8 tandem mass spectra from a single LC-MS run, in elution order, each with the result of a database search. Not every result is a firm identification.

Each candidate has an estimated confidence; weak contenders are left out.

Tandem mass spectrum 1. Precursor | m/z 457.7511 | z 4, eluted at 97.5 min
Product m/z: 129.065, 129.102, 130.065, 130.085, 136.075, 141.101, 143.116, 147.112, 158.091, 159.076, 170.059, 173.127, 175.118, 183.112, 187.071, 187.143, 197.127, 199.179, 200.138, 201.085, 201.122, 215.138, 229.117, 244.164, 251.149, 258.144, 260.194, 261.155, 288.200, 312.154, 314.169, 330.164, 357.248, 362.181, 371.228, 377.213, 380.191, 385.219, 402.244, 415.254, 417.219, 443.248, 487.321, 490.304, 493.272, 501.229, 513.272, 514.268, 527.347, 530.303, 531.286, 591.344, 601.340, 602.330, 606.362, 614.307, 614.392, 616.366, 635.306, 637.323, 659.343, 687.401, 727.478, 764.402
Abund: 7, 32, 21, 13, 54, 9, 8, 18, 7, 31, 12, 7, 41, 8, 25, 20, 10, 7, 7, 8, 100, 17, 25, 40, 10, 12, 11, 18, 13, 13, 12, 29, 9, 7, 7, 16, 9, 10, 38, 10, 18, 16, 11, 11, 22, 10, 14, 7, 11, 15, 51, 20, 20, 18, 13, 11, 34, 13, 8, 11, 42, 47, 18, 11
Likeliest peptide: ITDIIGKEEGLGAENLR
Reliability: confident, 99%
Chemical formula: C78H134N22O28
Calculated mass: 1826.9738 Da
Precursor mass error: +0.8 ppm
Intensity explained: 28%
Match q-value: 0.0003
Measured neutral mass: 1826.975 Da
Explained peaks: 158.091 = y1-NH3, 175.118 = y1, 187.143 = a2, 197.127 = b2-H2O, 215.138 = b2, 288.200 = y2, 312.154 = b3-H2O, 330.164 = b3, 371.228 = b7++, 385.219 = y3-NH3, 402.244 = y3, 415.254 = a4, 443.248 = b4, 513.272 = y4-H2O, 531.286 = y4, 659.343 = y6
Likely also present: HLEIIYAINQR, 3+, precursor 457.26. Ions: 251.149 = b2, 380.191 = b3, 417.219 = y3, 493.272 = b4, 530.303 = y4, 601.340 = y5, 606.362 = b5, 764.402 = y6

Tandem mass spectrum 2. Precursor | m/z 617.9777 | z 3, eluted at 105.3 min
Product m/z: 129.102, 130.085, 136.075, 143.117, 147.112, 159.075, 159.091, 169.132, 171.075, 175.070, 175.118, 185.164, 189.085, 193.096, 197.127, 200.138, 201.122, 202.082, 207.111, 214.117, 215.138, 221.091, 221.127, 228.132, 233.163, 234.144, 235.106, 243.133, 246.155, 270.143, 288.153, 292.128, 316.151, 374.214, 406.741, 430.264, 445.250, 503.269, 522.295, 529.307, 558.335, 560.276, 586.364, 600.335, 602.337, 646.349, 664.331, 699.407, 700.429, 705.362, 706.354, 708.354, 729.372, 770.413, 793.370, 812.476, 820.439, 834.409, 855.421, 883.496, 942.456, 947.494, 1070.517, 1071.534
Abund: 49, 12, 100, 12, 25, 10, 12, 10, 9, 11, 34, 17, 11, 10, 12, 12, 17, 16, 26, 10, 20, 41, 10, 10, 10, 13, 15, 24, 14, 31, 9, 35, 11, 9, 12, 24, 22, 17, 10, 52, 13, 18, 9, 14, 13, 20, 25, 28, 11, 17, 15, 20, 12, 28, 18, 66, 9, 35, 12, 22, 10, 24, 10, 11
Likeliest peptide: SSVNLLM[Oxidation]ANLESM[Oxidation]PVSK
Reliability: probable, 90%
Chemical formula: C77H134N20O28S2
Calculated mass: 1850.9118 Da
Precursor mass error: -0.3 ppm
Intensity explained: 18%
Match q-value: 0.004
Measured neutral mass: 1850.911 Da
Explained peaks: 129.102 = y1-H2O, 130.085 = y1-NH3, 147.112 = y1, 175.070 = b2, 234.144 = y2, 430.264 = y4, 560.276 = y5-NH3, 600.335 = y6-CH4SO, 664.331 = y6, 729.372 = y7-CH4SO, 793.370 = y7

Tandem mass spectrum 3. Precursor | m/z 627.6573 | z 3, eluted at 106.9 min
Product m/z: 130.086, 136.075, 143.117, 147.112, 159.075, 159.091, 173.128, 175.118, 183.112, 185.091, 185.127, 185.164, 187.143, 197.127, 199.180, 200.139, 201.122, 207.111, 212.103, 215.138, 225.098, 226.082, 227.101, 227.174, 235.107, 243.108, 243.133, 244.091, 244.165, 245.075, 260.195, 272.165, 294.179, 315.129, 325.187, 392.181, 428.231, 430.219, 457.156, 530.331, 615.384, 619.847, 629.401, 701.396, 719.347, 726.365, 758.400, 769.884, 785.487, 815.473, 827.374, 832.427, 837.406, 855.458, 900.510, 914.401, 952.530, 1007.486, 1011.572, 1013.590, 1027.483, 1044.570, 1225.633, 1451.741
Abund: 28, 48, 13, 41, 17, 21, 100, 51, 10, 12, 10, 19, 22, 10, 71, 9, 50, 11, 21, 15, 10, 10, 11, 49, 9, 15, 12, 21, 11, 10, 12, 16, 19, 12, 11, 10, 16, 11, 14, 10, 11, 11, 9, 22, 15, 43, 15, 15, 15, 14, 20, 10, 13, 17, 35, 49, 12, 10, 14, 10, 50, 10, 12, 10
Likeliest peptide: KWYDLMIQNKDDLAK
Reliability: possible, 60%
Measured neutral mass: 1879.950 Da
Explained peaks: 130.086 = y1-NH3, 136.075 = imm Y, 147.112 = y1, 159.091 = imm W, 200.139 = y2-H2O, 201.122 = y2-NH3, 832.427 = b13++, 837.406 = b6, 1044.570 = y9

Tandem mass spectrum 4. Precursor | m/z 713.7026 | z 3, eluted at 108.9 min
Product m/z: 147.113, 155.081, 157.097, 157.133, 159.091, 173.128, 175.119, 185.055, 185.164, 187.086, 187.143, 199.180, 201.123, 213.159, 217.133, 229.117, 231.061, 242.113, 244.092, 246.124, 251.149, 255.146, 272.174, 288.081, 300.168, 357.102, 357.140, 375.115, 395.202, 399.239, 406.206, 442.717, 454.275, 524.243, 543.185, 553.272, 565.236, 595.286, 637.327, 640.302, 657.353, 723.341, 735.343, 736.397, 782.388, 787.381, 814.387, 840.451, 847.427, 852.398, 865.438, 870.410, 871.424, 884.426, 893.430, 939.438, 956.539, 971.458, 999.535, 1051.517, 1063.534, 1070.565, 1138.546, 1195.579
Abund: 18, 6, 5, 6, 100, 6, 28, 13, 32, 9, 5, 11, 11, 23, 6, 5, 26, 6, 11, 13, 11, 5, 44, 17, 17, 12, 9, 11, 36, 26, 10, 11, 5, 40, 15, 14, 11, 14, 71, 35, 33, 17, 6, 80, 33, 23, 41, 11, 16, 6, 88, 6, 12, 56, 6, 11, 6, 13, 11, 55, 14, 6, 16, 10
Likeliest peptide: VLWIPGSDHAGIATQAM[Oxidation]VEK
Reliability: probable, 90%
Chemical formula: C95H151N25O29S
Calculated mass: 2138.0830 Da
Precursor mass error: +1.4 ppm
Intensity explained: 25%
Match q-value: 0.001
Measured neutral mass: 2138.086 Da
Explained peaks: 147.113 = y1, 159.091 = imm W, 185.164 = a2, 213.159 = b2, 399.239 = b3, 657.353 = y6-CH4SO, 782.388 = y16-CH4SO++, 814.387 = y16++, 893.430 = y8, 1063.534 = y10
Likely also present: DDGSWEVIEGYR, 2+, precursor 713.32. Ions: 175.119 = y1, 231.061 = b2, 288.081 = b3, 375.115 = b4, 395.202 = y3, 524.243 = y4, 637.327 = y5, 736.397 = y6, 865.438 = y7, 1051.517 = y8, 1138.546 = y9

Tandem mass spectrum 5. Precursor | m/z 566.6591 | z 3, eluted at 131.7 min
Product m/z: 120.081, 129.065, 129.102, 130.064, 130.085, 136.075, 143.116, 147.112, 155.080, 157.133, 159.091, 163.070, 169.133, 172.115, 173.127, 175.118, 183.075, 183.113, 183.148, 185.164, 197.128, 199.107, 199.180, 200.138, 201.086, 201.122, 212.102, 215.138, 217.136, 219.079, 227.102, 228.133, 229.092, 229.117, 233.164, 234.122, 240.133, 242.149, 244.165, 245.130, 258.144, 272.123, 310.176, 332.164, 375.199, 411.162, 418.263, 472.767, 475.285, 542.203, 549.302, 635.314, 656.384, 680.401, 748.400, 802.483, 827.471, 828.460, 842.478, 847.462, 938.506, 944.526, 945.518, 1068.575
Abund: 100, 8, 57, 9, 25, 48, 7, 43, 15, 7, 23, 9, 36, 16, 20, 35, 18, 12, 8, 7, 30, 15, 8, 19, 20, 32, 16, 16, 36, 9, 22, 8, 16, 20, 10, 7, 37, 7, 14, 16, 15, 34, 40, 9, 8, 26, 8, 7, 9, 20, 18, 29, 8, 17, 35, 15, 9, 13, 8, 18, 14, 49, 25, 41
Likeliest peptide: VTLAQAAVPVLC[Carbamidomethyl]GSALK
Reliability: confident, 99%
Chemical formula: C75H132N20O22S
Calculated mass: 1696.9546 Da
Precursor mass error: +0.5 ppm
Intensity explained: 28%
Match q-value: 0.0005
Measured neutral mass: 1696.955 Da
Explained peaks: 129.102 = y1-H2O, 130.085 = y1-NH3, 147.112 = y1, 173.127 = a2, 183.113 = b2-H2O, 201.122 = b2, 242.149 = AAV internal, 418.263 = y4, 472.767 = y9++, 475.285 = y5, 549.302 = y11-NH3++, 635.314 = y6, 748.400 = y7, 847.462 = y8, 944.526 = y9

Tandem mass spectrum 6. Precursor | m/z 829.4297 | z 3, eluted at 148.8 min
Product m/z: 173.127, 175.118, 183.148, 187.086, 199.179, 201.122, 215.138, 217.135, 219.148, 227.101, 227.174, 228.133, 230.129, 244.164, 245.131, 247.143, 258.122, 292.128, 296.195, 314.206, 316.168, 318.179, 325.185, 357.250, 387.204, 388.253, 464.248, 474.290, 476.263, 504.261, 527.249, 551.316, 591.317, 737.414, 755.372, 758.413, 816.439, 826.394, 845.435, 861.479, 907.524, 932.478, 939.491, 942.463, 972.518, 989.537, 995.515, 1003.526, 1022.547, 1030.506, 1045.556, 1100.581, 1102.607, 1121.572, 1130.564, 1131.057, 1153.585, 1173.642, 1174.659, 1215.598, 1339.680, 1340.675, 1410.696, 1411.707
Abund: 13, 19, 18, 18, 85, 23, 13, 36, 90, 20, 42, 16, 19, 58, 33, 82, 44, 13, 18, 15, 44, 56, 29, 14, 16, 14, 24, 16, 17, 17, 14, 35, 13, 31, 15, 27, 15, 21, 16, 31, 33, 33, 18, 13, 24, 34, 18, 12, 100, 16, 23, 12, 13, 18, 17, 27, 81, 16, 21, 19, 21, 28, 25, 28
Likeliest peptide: MLAAPINPSDINM[Oxidation]IQGNYGLLPK
Reliability: probable, 90%
Chemical formula: C110H180N28O33S2
Calculated mass: 2485.2709 Da
Precursor mass error: -1.5 ppm
Intensity explained: 17%
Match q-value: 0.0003
Measured neutral mass: 2485.267 Da
Explained peaks: 217.135 = a2, 244.164 = y2, 245.131 = b2, 316.168 = b3, 357.250 = y3, 387.204 = b4, 861.479 = y8, 972.518 = y9-NH3, 989.537 = y9, 1121.572 = y21++

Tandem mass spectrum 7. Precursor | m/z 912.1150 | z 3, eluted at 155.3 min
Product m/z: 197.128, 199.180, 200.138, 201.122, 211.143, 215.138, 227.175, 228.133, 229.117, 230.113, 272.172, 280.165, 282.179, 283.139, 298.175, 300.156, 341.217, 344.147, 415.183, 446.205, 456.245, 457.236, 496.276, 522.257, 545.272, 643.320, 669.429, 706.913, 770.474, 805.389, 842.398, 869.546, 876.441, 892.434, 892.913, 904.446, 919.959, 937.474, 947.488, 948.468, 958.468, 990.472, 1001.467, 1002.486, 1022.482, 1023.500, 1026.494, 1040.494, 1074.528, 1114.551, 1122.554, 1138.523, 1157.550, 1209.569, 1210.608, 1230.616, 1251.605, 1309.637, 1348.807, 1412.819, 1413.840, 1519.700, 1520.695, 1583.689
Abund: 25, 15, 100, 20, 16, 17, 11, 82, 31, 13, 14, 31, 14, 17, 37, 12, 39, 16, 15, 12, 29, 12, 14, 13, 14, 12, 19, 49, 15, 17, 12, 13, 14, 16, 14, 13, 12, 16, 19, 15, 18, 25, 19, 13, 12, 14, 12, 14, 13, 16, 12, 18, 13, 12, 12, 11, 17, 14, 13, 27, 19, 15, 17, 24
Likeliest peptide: NLLDIDAPVTVC[Carbamidomethyl]GDIHGQFFDLM[Oxidation]K
Reliability: probable, 90%
Chemical formula: C121H188N30O38S2
Calculated mass: 2733.3142 Da
Precursor mass error: +3.3 ppm
Intensity explained: 43%
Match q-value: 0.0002
Measured neutral mass: 2733.323 Da
Explained peaks: 200.138 = a2, 228.133 = b2, 280.165 = PVT-H2O internal, 298.175 = PVT internal, 300.156 = IDA internal, 341.217 = b3, 415.183 = DIDA internal, 456.245 = b4, 522.257 = y4, 937.474 = y8-CH4SO, 958.468 = y17-CH4SO++, 990.472 = y17++, 1001.467 = y8, 1074.528 = y9-CH4SO, 1138.523 = y9, 1251.605 = y10, 1519.700 = y13-CH4SO, 1520.695 = y13-CH4SO isotope, 1583.689 = y13

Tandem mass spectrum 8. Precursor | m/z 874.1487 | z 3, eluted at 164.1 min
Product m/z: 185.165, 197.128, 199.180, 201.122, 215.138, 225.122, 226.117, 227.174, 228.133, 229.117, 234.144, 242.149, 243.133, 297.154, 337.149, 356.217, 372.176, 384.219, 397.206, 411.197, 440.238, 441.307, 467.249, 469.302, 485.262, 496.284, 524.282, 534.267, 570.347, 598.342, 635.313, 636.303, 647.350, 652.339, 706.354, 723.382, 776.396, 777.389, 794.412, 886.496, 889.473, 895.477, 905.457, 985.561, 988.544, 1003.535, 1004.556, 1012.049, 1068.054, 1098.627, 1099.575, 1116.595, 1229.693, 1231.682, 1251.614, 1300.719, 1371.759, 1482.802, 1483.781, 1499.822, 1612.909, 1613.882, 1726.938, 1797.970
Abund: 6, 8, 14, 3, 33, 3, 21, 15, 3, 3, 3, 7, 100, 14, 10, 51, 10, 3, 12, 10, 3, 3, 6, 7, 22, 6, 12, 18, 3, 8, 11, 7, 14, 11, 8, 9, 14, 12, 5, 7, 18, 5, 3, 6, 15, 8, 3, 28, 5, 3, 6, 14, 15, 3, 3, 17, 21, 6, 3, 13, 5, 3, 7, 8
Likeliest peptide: LELLEPQANLQAALQVLELHYSK
Reliability: confident, 99%
Chemical formula: C119H194N30O36
Calculated mass: 2619.4272 Da
Precursor mass error: -1.1 ppm
Intensity explained: 80%
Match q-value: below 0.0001
Measured neutral mass: 2619.424 Da
Explained peaks: 199.180 = LL-CO internal, 215.138 = a2, 225.122 = b2-H2O, 226.117 = PQ internal, 227.174 = LL internal, 228.133 = NL internal, 234.144 = y2, 242.149 = LQ internal, 243.133 = b2, 297.154 = PQA internal, 356.217 = b3, 397.206 = y3, 411.197 = PQAN internal, 441.307 = a4, 469.302 = b4, 485.262 = ELLE internal, 524.282 = PQANL internal, 534.267 = y4, 570.347 = a5, 598.342 = b5, 647.350 = y5, 652.339 = PQANLQ internal, 776.396 = y6, 889.473 = y7, 988.544 = y8, 1003.535 = y18-NH3++, 1012.049 = y18++, 1068.054 = y19-NH3++, 1099.575 = y9-NH3, 1116.595 = y9, 1229.693 = y10, 1231.682 = b11-H2O, 1300.719 = y11, 1371.759 = y12, 1482.802 = y13-NH3, 1499.822 = y13, 1612.909 = y14, 1726.938 = y15, 1797.970 = y16

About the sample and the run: In terms of species, the sample is from Mus musculus. Proximity labeling proteomics was used to identify the proteome of plaque-associated axonal spheroids in Alzheimer's disease model mice. Brain sections from 5XFAD mice were labeled using Lamp1 as the bait and compared with a control labeling reaction. The sample: treatment: proximity labeling with Lamp1 bait. The protease used was trypsin. Instrument used: Q Exactive. Fragmentation used: HCD.